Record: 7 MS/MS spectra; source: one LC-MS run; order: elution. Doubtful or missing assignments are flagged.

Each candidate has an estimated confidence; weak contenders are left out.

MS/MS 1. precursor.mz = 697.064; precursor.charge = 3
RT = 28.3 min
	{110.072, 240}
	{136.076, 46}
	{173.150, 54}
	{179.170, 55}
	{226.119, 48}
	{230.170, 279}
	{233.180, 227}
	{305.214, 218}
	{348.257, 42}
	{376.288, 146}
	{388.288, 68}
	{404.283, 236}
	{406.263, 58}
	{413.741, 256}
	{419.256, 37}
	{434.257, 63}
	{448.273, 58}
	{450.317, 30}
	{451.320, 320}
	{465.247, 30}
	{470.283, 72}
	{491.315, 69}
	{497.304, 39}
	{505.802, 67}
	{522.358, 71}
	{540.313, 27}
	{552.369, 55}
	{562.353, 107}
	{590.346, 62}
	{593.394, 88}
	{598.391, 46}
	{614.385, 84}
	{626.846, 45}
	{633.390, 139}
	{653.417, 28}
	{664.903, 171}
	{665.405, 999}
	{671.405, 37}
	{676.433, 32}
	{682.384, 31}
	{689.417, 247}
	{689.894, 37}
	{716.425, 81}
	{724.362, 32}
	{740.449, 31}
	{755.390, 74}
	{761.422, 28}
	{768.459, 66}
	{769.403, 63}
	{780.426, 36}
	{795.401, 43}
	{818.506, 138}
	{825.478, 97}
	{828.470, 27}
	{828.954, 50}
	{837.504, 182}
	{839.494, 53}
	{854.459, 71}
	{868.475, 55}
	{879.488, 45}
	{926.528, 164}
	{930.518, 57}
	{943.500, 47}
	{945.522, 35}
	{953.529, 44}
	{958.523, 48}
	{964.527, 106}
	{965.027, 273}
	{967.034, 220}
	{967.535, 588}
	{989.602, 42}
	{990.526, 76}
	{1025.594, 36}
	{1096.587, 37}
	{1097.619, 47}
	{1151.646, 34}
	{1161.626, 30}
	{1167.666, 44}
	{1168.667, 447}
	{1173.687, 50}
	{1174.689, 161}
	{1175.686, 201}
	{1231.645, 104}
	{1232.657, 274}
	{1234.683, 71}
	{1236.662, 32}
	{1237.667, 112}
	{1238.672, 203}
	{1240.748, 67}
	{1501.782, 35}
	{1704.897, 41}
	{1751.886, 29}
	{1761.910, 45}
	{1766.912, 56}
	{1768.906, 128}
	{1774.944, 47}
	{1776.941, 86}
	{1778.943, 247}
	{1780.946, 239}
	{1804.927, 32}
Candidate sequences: no confident match

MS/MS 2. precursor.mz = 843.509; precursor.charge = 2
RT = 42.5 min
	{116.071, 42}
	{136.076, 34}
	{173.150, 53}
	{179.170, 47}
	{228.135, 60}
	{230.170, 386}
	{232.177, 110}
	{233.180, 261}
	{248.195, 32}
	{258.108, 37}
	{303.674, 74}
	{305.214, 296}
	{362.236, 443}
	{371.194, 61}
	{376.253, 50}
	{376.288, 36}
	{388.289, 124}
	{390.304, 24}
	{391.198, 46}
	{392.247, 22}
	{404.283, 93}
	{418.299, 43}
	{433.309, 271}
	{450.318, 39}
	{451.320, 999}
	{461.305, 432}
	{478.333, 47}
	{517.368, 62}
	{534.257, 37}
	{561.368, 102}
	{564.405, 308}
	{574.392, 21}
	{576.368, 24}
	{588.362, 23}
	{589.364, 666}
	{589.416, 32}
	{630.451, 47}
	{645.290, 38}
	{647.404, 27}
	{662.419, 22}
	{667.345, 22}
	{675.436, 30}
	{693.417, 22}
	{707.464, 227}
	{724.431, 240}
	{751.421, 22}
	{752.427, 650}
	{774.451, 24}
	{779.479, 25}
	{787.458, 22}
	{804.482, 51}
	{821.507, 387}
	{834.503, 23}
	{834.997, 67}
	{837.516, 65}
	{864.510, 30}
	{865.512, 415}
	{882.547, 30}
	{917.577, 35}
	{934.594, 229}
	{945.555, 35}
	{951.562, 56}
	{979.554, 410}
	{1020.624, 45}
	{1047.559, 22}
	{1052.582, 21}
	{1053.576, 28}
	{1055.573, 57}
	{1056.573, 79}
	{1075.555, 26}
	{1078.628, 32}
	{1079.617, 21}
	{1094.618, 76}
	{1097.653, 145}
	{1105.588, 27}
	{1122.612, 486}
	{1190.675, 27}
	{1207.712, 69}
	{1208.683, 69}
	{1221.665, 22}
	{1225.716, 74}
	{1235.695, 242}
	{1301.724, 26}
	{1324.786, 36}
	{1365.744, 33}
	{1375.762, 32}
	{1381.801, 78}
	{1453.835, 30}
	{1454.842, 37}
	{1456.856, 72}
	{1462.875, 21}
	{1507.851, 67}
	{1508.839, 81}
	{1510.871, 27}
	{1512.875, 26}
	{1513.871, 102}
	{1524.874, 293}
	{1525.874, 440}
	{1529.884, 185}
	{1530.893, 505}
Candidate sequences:
* (+304.21)-GVQYLNE(+14.02)IK(+304.21) | 0.90
Source protein: Elongation factor 2 (EEF2, P13639)
Residues: 668-676
Fragment matches:
m/z 136.076: imm(Y)
m/z 228.135: int(VQ)
m/z 258.108: int(NE(+14.02))
m/z 305.214: tag ion
m/z 362.236: b1
m/z 371.194: int(LNE(+14.02))
m/z 391.198: int(VQY)
m/z 433.309: a2
m/z 451.320: y1
m/z 461.305: b2
m/z 534.257: int(YLNE(+14.02))
m/z 561.368: a3
m/z 564.405: y2
m/z 589.364: b3
m/z 707.464: y3
m/z 724.431: a4
m/z 752.427: b4
m/z 804.482: y4-NH3
m/z 821.507: y4
m/z 834.503: p-H2O^2
m/z 834.997: p-NH3^2
m/z 837.516: a5
m/z 865.512: b5
m/z 934.594: y5
m/z 951.562: a6
m/z 979.554: b6
m/z 1094.618: a7
m/z 1097.653: y6
m/z 1105.588: b7-NH3
m/z 1122.612: b7
m/z 1207.712: y7-H2O
m/z 1208.683: y7-NH3
m/z 1225.716: y7
m/z 1235.695: b8
m/z 1324.786: y8

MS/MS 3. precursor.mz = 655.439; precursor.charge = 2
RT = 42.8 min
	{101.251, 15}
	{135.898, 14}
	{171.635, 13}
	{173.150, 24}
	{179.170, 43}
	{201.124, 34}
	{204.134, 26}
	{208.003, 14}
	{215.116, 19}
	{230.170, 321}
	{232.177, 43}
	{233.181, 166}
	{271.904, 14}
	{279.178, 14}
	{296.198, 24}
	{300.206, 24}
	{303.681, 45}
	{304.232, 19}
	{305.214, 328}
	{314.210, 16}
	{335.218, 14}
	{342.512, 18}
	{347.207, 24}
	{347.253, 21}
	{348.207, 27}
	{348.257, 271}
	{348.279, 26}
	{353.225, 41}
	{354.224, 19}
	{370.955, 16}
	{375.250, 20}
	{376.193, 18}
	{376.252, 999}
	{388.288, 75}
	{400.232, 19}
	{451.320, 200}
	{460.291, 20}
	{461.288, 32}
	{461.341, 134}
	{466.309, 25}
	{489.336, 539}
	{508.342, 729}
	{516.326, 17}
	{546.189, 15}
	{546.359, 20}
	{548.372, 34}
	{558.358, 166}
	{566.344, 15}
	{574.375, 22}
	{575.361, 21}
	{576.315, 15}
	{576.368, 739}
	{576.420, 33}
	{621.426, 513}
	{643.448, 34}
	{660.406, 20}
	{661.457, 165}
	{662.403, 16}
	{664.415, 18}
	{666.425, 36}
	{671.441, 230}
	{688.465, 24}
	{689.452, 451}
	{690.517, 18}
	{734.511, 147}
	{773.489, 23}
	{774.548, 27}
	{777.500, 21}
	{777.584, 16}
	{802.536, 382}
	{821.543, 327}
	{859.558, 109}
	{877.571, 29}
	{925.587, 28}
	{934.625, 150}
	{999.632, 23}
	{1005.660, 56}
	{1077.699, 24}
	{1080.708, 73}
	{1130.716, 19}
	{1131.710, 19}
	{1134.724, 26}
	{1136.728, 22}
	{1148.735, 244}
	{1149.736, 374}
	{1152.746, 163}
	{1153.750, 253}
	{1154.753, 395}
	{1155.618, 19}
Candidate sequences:
* (+304.21)-AISILGK(+304.21) | 0.99
Fragment matches:
m/z 201.124: int(IS)
m/z 296.198: int(ISI-H2O)
m/z 305.214: tag ion
m/z 314.210: int(ISI)
m/z 348.257: a1
m/z 376.252: b1
m/z 451.320: y1
m/z 461.341: a2
m/z 489.336: b2
m/z 508.342: y2
m/z 548.372: a3
m/z 558.358: b3-H2O
m/z 576.368: b3
m/z 621.426: y3
m/z 661.457: a4
m/z 671.441: b4-H2O
m/z 689.452: b4
m/z 734.511: y4
m/z 802.536: b5
m/z 821.543: y5
m/z 859.558: b6
m/z 934.625: y6

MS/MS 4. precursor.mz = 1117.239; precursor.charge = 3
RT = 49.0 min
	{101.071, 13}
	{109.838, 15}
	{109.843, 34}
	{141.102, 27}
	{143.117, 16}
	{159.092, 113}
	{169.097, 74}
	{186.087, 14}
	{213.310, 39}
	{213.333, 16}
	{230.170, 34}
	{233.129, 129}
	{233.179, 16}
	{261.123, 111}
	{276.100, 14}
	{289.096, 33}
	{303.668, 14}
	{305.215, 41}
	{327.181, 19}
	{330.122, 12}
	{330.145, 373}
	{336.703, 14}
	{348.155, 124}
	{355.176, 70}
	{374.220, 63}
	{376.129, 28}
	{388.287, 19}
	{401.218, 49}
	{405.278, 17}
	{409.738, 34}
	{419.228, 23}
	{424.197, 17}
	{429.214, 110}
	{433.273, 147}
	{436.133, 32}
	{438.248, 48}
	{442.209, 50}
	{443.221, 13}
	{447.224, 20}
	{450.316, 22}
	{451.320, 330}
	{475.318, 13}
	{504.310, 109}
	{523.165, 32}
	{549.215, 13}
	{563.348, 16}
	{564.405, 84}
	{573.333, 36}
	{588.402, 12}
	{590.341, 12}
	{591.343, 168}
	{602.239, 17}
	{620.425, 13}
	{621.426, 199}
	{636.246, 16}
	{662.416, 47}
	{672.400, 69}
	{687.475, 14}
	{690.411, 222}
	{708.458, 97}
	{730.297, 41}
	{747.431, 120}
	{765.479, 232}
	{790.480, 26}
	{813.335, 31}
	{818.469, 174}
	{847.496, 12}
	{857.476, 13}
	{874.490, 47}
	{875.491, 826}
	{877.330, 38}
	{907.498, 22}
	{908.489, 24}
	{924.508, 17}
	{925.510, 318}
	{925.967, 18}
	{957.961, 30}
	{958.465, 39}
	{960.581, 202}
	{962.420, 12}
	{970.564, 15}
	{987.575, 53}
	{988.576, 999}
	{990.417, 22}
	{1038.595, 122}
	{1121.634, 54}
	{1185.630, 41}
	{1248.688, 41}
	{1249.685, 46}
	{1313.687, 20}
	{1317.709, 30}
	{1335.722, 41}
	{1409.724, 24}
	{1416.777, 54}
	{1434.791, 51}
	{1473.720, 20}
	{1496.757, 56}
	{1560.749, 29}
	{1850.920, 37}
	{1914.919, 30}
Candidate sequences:
* (+304.21)-QASVGAGIPYSVPAWSC(+57.02)QM(+15.99)IC(+57.02)GSGLK(+304.21) picked at isotope +1 | 0.99
Source protein: Acetyl-CoA acetyltransferase, cytosolic (ACAT2, Q9BWD1)
Residues: 72-97
Fragment matches:
m/z 101.071: imm(Q)
m/z 141.102: int(PA-CO)
m/z 159.092: imm(W)
m/z 169.097: int(PA)
m/z 186.087: int(GAG)
m/z 233.129: int(PY-CO)
m/z 261.123: int(PY)
m/z 276.100: int(QM(+15.99))
m/z 289.096: int(C(+57.02)Q)
m/z 305.215: tag ion
m/z 330.145: int(PYS-H2O)
m/z 348.155: int(PYS)
m/z 355.176: int(PAW)
m/z 376.129: int(SC(+57.02)Q)
m/z 405.278: a1
m/z 433.273: b1
m/z 436.133: int(C(+57.02)QM(+15.99))
m/z 442.209: int(PAWS)
m/z 447.224: int(PYSV)
m/z 451.320: y1
m/z 504.310: b2
m/z 523.165: int(SC(+57.02)QM(+15.99))
m/z 549.215: int(C(+57.02)QM(+15.99)I)
m/z 563.348: a3
m/z 564.405: y2
m/z 573.333: b3-H2O
m/z 591.343: b3
m/z 602.239: int(PAWSC(+57.02))
m/z 621.426: y3
m/z 662.416: a4
m/z 672.400: b4-H2O
m/z 690.411: b4
m/z 708.458: y4
m/z 730.297: int(PAWSC(+57.02)Q)
m/z 747.431: b5
m/z 765.479: y5
m/z 790.480: a6
m/z 818.469: b6
m/z 847.496: a7
m/z 857.476: b7-H2O
m/z 875.491: b7
m/z 907.498: y6-H2O
m/z 908.489: y6-NH3
m/z 925.510: y6
m/z 925.967: y14-CH4SO^2
m/z 957.961: y14^2
m/z 958.465: y14^2 M+1
m/z 960.581: a8
m/z 970.564: b8-H2O
m/z 988.576: b8
m/z 1038.595: y7
m/z 1121.634: y8-CH4SO
m/z 1185.630: y8
m/z 1248.688: b10
m/z 1249.685: y9-CH4SO
m/z 1313.687: y9
m/z 1317.709: b11-H2O
m/z 1335.722: b11
m/z 1409.724: y10-CH4SO
m/z 1416.777: b12-H2O
m/z 1434.791: b12
m/z 1473.720: y10
m/z 1496.757: y11-CH4SO
m/z 1560.749: y11
m/z 1850.920: y14-CH4SO
m/z 1914.919: y14

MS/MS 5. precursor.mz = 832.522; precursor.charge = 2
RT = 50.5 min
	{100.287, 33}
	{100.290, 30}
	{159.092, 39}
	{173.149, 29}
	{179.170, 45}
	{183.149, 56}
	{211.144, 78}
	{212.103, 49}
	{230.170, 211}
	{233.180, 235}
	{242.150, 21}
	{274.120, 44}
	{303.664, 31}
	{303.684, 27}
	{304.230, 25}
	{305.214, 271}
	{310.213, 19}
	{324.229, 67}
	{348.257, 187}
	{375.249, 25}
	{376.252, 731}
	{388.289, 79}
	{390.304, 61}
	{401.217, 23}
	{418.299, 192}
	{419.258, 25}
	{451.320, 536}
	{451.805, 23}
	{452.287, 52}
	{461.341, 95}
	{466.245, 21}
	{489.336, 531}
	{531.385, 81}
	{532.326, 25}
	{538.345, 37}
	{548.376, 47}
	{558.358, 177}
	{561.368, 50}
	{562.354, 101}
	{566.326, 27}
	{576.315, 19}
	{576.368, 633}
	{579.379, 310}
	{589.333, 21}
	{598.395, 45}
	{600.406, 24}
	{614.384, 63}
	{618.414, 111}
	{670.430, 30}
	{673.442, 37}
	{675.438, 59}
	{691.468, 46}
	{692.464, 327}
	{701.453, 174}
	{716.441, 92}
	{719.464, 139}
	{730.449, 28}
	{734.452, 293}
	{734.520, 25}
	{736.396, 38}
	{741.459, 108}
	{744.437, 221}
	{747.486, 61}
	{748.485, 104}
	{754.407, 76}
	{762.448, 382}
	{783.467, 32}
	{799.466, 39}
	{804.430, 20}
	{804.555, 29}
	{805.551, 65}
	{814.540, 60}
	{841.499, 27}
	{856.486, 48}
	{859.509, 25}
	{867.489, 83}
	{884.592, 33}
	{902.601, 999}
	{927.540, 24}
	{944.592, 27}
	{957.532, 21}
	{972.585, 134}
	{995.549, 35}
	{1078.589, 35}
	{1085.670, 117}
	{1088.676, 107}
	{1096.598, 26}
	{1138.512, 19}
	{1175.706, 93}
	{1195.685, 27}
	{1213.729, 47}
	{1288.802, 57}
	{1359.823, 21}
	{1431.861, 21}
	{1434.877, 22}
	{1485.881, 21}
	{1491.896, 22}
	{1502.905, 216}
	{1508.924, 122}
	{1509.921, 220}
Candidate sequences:
* (+304.21)-AISWPLLQK(+304.21) | 0.99
Source protein: WD repeat and HMG-box DNA-binding protein 1 (WDHD1, O75717)
Residues: 171-179
Fragment matches:
m/z 159.092: imm(W)
m/z 183.149: int(PL-CO)
m/z 211.144: int(PL)
m/z 242.150: int(LQ)
m/z 274.120: int(SW)
m/z 305.214: tag ion
m/z 324.229: int(PLL)
m/z 348.257: a1
m/z 376.252: b1
m/z 451.320: y1
m/z 451.805: y5^2
m/z 452.287: int(PLLQ)
m/z 461.341: a2
m/z 489.336: b2
m/z 548.376: a3
m/z 558.358: b3-H2O
m/z 561.368: y2-H2O
m/z 562.354: y2-NH3
m/z 576.368: b3
m/z 579.379: y2
m/z 675.438: y3-NH3
m/z 692.464: y3
m/z 734.452: a4
m/z 744.437: b4-H2O
m/z 762.448: b4
m/z 805.551: y4
m/z 859.509: b5
m/z 902.601: y5
m/z 944.592: a6
m/z 972.585: b6
m/z 1085.670: b7
m/z 1088.676: y6
m/z 1175.706: y7
m/z 1213.729: b8
m/z 1288.802: y8

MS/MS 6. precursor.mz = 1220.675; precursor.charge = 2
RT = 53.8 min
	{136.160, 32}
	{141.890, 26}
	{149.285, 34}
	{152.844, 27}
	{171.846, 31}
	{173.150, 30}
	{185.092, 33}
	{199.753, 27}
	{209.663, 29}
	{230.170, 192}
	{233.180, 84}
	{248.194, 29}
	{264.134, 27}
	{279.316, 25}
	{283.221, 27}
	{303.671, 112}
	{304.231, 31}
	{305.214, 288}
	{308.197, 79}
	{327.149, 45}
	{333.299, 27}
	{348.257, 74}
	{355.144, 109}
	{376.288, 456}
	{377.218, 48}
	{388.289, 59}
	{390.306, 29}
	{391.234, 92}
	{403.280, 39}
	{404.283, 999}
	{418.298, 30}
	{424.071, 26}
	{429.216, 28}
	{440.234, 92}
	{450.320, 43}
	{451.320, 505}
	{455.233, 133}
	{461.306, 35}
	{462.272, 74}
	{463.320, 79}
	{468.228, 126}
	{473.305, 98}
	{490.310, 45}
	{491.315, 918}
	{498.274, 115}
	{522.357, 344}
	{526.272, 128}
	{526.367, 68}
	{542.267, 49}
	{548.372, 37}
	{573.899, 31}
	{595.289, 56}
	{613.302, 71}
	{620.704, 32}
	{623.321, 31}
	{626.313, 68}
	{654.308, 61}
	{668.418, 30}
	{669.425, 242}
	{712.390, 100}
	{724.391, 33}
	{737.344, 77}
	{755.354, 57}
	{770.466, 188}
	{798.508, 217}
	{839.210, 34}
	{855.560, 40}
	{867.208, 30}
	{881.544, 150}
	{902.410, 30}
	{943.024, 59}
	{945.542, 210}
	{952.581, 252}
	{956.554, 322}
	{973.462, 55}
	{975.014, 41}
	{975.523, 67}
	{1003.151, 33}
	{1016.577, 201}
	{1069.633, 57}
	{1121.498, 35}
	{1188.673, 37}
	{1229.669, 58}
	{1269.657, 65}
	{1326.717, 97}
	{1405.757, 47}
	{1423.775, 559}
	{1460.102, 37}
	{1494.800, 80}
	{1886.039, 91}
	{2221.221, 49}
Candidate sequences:
* (+304.21)-VSPPLM(+15.99)APPC(+57.02)IWTFAK(+304.21) picked at isotope +1 | 0.99
Source protein: Protein TMED8 (TMED8, Q6PL24)
Residues: 152-167
Fragment matches:
m/z 185.092: int(SP)
m/z 305.214: tag ion
m/z 308.197: int(PPL)
m/z 355.144: int(PPC(+57.02))
m/z 376.288: a1
m/z 404.283: b1
m/z 429.216: int(PLM(+15.99)A)
m/z 451.320: y1
m/z 455.233: int(PPLM(+15.99))
m/z 463.320: a2
m/z 468.228: int(PPC(+57.02)I)
m/z 473.305: b2-H2O
m/z 491.315: b2
m/z 522.357: y2
m/z 526.272: int(PPLM(+15.99)A)
m/z 623.321: int(PPLM(+15.99)AP)
m/z 654.308: int(PPC(+57.02)IW)
m/z 669.425: y3
m/z 712.390: y9^2
m/z 755.354: int(PPC(+57.02)IWT)
m/z 770.466: y4
m/z 798.508: b5
m/z 881.544: b6-CH4SO
m/z 943.024: y14-CH4SO^2
m/z 945.542: b6
m/z 952.581: b7-CH4SO
m/z 956.554: y5
m/z 975.014: y14^2
m/z 975.523: y14^2 M+1
m/z 1016.577: b7
m/z 1069.633: y6
m/z 1229.669: y7
m/z 1326.717: y8
m/z 1405.757: y9-H2O
m/z 1423.775: y9
m/z 1494.800: y10

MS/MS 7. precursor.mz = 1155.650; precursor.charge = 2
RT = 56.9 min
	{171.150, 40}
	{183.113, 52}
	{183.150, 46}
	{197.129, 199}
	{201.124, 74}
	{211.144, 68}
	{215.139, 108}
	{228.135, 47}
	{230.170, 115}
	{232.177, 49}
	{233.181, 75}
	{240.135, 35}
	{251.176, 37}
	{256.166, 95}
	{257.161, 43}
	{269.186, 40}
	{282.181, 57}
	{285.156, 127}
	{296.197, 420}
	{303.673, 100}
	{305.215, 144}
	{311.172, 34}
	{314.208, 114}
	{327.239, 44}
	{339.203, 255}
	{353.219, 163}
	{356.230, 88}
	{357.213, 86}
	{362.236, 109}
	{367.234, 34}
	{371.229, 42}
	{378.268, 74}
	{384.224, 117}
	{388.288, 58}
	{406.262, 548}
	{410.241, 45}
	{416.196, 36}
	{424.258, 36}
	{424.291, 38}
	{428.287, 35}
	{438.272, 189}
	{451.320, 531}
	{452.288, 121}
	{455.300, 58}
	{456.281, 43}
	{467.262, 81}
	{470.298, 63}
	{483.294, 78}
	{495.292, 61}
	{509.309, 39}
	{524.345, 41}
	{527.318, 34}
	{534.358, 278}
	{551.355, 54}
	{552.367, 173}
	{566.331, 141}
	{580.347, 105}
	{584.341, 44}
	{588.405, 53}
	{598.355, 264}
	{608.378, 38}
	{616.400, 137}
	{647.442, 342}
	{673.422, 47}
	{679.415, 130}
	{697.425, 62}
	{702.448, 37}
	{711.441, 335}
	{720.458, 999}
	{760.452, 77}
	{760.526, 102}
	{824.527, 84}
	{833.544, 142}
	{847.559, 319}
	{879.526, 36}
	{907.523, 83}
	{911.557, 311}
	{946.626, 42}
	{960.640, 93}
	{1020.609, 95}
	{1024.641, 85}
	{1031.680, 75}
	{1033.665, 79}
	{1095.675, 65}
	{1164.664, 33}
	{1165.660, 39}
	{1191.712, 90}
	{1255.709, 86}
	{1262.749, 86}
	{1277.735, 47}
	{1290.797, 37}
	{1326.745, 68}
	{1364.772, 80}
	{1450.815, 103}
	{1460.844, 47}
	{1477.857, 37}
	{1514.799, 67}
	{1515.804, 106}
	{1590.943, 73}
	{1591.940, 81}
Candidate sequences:
* ITVVGVGAVGMAC(+57.02)AISILM(+15.99)K(+304.21) | 0.98
Source protein: L-lactate dehydrogenase A chain (LDHA, P00338)
Residues: 23-42
Fragment matches:
m/z 197.129: b2-H2O
m/z 215.139: b2
m/z 228.135: int(VGA)
m/z 256.166: int(VVG)
m/z 285.156: int(GVGA)
m/z 296.197: b3-H2O
m/z 305.215: tag ion
m/z 314.208: b3
m/z 357.213: int(TVVG)
m/z 416.196: int(AC(+57.02)AI)
m/z 451.320: y1
m/z 452.288: b5-H2O
m/z 470.298: b5
m/z 534.358: y2-CH4SO
m/z 551.355: b6-H2O
m/z 580.347: y2-H2O
m/z 598.355: y2
m/z 608.378: b7-H2O
m/z 647.442: y3-CH4SO
m/z 679.415: b8-H2O
m/z 697.425: b8
m/z 711.441: y3
m/z 760.526: y4-CH4SO
m/z 824.527: y4
m/z 847.559: y5-CH4SO
m/z 911.557: y5
m/z 960.640: y6-CH4SO
m/z 1024.641: y6
m/z 1031.680: y7-CH4SO
m/z 1095.675: y7
m/z 1191.712: y8-CH4SO
m/z 1255.709: y8
m/z 1262.749: y9-CH4SO
m/z 1326.745: y9
m/z 1450.815: y11-CH4SO
m/z 1514.799: y11
m/z 1515.804: y11 M+1

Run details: Organism: Homo sapiens. Conditions of this sample: material: cells; health: childhood B cell precursor acute lymphoblastic leukemia; extract: soluble protein after heat treatment; fraction: 56. The proteins had been digested by trypsin. Mass spectrometer: Q Exactive HF. Fragmentation method: HCD.